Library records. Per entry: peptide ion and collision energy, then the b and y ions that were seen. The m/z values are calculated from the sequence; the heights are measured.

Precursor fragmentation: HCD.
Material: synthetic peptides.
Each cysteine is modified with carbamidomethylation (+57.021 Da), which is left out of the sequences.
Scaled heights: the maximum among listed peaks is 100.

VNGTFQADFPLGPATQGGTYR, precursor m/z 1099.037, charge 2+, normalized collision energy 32
175.119 5 y1
214.119 3 b2
271.140 2 b3
338.182 2 y2
372.188 3 b4
496.251 2 y4
553.273 10 y5
609.317 1 y12²⁺
647.315 2 b6
681.331 5 y6
682.852 2 y13²⁺
718.352 1 b7
782.379 5 y7
833.379 3 b8
950.469 21 y9
980.447 2 b9
1007.490 37 y10
1120.575 8 y11
1217.627 100 y12
1364.696 35 y13
1479.723 24 y14
1550.760 23 y15
1678.818 8 y16
1825.887 3 y17

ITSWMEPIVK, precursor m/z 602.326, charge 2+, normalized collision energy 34
147.113 20 y1
215.139 36 b2
246.181 22 y2
451.744 3 y7²⁺
456.318 100 y4
585.361 23 y5
716.401 62 y6
902.480 33 y7
989.512 70 y8
1090.560 32 y9

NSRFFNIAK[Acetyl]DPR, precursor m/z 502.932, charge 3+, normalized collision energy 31
175.119 8 y1
272.172 100 y2
279.156 1 y4²⁺
358.183 1 b3
383.685 3 b6²⁺
387.199 2 y3
440.227 3 b7²⁺
505.252 3 b4
557.304 19 y4
628.341 37 y5
652.320 10 b5
741.425 5 y6
766.363 49 b6
855.468 1 y7
879.447 5 b7
950.484 5 b8

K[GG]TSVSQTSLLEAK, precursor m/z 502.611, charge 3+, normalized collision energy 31
147.113 21 y1
218.150 55 y2
230.642 2 y4²⁺
265.650 2 b4²⁺
287.184 3 y5²⁺
309.166 7 b5²⁺
344.193 14 b2
347.193 29 y3
373.196 3 b6²⁺
381.224 4 y7²⁺
423.719 4 b7²⁺
431.225 34 b3
460.277 76 y4
530.293 74 b4
573.361 60 y5
617.325 34 b5
632.343 5 y12²⁺
660.393 100 y6
745.384 28 b6
761.440 95 y7
846.432 3 b7
889.499 7 y8
933.464 7 b8
976.531 6 y9

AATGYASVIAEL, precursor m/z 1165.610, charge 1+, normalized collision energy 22
332.182 3 y3
464.214 4 b5
535.251 19 b6
622.283 15 b7
631.366 12 y6
702.403 8 y7
721.352 67 b8
834.436 100 b9
905.473 66 b10
1023.536 8 y10
1034.515 79 b11

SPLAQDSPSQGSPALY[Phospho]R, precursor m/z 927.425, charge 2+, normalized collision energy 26
175.119 9 y1
185.092 8 b2
298.176 24 b3
369.213 24 b4
418.149 16 y2
497.272 17 b5
531.233 8 y3
612.299 28 b6
621.779 2 y11²⁺
699.331 74 b7
743.322 12 y13²⁺
778.841 18 y14²⁺
786.355 7 y6
835.383 6 y15²⁺
843.376 35 y7
883.416 8 b9
883.909 9 y16²⁺
1011.474 12 b10
1058.467 10 y9
1068.496 6 b11
1155.528 100 b12
1242.551 37 y11
1323.618 3 b14
1357.578 35 y12
1436.702 4 b15
1485.637 3 y13
1556.674 10 y14

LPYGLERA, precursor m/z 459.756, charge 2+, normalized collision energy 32
211.144 8 b2
246.156 4 y2
354.687 2 y6²⁺
375.199 4 y3
403.214 69 y7²⁺
431.229 2 b4
488.283 6 y4
545.304 82 y5
708.367 100 y6
805.420 33 y7

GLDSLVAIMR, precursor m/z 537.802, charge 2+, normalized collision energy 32
171.113 29 b2
175.119 27 y1
286.140 12 b3
306.159 13 y2
373.172 17 b4
419.243 16 y3
486.256 7 b5
490.281 66 y4
585.324 2 b6
589.349 100 y5
702.433 31 y6
789.465 38 y7
904.492 77 y8

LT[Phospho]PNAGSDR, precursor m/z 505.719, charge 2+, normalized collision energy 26
175.119 5 y1
295.105 36 b2
358.670 83 y7²⁺
377.178 1 y3
434.199 14 y4
449.177 2 y8²⁺
505.237 16 y5
619.279 17 y6
716.332 100 y7
897.346 2 y8

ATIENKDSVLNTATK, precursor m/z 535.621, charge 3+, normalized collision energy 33
147.113 29 y1
173.092 49 b2
248.160 35 y2
319.198 20 y3
324.190 4 y6²⁺
329.182 5 b6²⁺
415.219 4 b4
420.245 30 y4
479.746 1 b9²⁺
534.288 67 y5
538.801 18 y10²⁺
593.309 15 b11²⁺
595.822 38 y11²⁺
643.833 2 b12²⁺
647.372 100 y6
657.357 6 b6
660.344 42 y12²⁺
716.886 62 y13²⁺
746.441 16 y7
767.410 13 y14²⁺
772.384 10 b7
833.473 31 y8
859.416 19 b8
948.500 46 y9
958.484 8 b9
1076.595 10 y10
1185.611 2 b11
1190.638 6 y11
1319.680 3 y12

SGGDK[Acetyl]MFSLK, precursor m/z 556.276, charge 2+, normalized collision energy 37
145.061 57 b2
147.113 100 y1
202.082 17 b3
260.197 46 y2
317.109 10 b4
347.229 59 y3
494.297 74 y4
625.338 78 y5
795.443 40 y6
910.470 27 y7
967.492 28 y8
1024.513 9 y9